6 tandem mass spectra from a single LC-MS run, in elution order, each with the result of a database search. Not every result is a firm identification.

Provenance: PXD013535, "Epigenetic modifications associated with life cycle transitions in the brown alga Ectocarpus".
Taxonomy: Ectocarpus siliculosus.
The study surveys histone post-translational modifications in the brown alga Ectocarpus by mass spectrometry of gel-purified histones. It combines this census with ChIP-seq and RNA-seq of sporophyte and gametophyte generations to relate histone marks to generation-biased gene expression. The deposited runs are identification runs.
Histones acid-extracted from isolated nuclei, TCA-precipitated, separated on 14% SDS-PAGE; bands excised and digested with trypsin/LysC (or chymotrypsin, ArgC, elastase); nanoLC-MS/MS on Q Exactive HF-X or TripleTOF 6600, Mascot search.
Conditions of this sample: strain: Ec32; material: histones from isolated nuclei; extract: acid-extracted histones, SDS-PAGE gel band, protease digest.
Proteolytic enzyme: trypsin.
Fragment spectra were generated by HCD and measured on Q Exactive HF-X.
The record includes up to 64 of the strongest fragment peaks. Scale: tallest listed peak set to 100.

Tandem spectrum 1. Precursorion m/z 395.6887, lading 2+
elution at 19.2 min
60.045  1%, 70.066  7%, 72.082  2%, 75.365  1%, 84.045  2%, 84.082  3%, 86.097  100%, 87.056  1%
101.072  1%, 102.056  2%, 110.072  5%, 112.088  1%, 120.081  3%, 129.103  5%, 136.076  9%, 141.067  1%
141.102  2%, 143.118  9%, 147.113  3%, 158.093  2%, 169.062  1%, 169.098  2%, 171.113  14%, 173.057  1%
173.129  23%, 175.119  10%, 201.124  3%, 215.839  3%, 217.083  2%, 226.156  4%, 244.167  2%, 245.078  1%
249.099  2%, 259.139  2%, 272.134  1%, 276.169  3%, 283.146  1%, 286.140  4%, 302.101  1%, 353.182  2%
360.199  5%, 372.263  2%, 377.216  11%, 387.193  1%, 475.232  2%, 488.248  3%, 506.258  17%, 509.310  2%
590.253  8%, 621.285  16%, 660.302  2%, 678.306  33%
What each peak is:
ion	m/z
y1	175.119
y3	360.199
y4	475.232
y5	590.253
b2	201.124
y1-NH3	158.093
y2-NH3	272.134
a1	60.045
a2	173.129
int DDA	302.101
immonium L/I	86.097
immonium N	87.056
immonium R-NH3	112.088
Proposed peptide: SLDDANR
How sure: about even
Measured neutral mass: 789.363 Da
Probable second peptide in the scan: LGDETTR (2+, m/z 396.20): b2 171.113, y2 276.169, b3 286.140, y3 377.216, y4 506.258, y5 621.285, y6 678.306

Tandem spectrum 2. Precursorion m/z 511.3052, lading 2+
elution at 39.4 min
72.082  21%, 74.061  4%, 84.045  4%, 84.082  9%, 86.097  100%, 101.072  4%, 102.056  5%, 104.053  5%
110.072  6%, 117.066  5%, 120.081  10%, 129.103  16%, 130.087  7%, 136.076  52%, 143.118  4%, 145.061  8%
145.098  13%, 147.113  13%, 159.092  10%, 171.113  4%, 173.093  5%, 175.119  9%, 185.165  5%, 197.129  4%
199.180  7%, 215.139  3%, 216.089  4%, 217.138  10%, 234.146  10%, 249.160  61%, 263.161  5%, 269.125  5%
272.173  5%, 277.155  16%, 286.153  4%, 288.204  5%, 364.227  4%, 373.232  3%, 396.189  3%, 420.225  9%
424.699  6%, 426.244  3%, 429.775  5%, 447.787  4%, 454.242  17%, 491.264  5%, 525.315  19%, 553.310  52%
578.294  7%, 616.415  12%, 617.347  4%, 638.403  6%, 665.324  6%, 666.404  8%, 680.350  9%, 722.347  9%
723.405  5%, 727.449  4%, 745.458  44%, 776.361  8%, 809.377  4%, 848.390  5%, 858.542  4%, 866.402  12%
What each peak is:
ion	m/z
y1	147.113
y5	616.415
y6	745.458
y6++	373.232
y7	858.542
y7++	429.775
b2	277.155
y1-H2O	129.103
y1-NH3	130.087
y6-H2O	727.449
y6-H2O++	364.227
a2	249.160
immonium E-H2O	84.045
immonium K-NH3	84.082
immonium L/I	86.097
immonium E	102.056
immonium Y	136.076
Proposed peptide: YIESLLRK
How sure: more likely than not
Measured neutral mass: 1020.596 Da

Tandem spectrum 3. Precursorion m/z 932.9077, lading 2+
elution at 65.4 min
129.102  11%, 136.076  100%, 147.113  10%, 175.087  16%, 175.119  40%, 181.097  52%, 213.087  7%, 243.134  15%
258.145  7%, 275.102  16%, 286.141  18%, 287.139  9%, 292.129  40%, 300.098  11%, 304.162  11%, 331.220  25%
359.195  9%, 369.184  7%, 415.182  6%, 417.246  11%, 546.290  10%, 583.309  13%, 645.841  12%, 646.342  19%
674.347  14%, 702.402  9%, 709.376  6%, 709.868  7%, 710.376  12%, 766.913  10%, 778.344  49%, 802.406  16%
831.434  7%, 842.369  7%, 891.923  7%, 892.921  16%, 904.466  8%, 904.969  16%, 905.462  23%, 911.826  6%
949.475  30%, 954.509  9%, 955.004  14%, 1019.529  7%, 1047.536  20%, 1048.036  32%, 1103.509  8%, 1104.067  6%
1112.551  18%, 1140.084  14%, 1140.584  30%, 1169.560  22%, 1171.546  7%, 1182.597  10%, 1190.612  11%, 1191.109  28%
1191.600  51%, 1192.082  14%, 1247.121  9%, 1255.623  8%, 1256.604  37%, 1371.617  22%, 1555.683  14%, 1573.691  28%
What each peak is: no ion series assigned
Proposed peptide: unassigned
Measured neutral mass: 1863.801 Da

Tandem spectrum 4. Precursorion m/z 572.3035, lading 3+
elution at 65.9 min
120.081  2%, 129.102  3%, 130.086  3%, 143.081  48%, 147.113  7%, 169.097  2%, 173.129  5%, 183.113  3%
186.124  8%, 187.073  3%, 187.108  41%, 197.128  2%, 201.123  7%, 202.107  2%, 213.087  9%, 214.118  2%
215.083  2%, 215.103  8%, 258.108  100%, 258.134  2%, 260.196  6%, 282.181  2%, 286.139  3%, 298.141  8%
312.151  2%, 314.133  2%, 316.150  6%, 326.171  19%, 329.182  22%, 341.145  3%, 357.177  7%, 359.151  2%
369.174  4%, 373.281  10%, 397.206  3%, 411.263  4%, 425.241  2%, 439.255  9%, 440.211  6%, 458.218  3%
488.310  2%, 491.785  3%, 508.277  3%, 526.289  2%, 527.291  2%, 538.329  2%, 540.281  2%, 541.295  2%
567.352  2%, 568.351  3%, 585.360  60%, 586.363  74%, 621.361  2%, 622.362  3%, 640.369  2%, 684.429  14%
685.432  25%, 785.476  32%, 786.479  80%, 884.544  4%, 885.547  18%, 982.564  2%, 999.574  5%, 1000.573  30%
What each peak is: no ion series assigned
Proposed peptide: unknown
Measured neutral mass: 1713.889 Da

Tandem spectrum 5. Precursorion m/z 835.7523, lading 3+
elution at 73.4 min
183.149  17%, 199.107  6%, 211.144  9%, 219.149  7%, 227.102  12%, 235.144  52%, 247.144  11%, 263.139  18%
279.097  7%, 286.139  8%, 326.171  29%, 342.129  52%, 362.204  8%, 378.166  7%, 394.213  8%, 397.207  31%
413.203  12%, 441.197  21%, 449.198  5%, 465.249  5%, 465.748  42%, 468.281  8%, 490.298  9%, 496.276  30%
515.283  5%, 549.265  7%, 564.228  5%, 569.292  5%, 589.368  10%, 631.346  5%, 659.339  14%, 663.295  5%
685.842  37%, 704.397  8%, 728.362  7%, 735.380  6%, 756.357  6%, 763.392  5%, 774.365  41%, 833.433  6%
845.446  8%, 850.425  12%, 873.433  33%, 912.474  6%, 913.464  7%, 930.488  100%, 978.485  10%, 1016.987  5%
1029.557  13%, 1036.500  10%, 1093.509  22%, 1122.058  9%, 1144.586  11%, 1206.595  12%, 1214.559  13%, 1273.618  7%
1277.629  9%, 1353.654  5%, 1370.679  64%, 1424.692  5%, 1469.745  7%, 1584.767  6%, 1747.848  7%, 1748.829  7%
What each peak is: no ion series assigned
Proposed peptide: none found
Measured neutral mass: 2504.235 Da

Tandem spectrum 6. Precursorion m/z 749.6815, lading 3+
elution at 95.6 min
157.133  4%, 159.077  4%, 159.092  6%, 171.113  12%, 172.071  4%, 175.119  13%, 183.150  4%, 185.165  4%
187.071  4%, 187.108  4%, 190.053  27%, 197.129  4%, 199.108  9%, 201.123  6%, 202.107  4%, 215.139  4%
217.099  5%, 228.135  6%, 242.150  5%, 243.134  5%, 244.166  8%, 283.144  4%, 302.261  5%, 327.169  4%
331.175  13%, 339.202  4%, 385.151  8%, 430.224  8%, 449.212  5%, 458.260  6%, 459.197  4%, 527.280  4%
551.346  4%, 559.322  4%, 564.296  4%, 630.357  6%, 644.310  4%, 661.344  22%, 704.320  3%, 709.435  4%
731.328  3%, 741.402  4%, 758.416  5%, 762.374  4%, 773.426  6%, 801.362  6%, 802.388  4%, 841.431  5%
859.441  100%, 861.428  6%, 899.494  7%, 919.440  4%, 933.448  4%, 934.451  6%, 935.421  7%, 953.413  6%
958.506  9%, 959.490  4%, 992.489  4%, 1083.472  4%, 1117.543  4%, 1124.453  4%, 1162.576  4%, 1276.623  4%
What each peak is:
ion	m/z
y1	175.119
y5	564.296
y6	661.344
y6++	331.175
y8	859.441
y8++	430.224
y9	958.506
y13	1276.623
b1	190.053
y6-NH3	644.310
y8-H2O	841.431
b13-H2O	1124.453
int GT	159.077
int PT-CO	171.113
int GGG	172.071
int VP	197.129
int PT	199.108
Proposed peptide: [Acetyl]-M[Oxidation]FGTGGGFGTGGGFVPTPGFGQR
How sure: highly likely
Mods: acetylation on the N-terminus and oxidation on M1 | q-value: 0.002 | Measured neutral mass: 2246.023 Da | Order not shown by the fragments: F2-T10, G11-F14, P16-T17, G19-Q22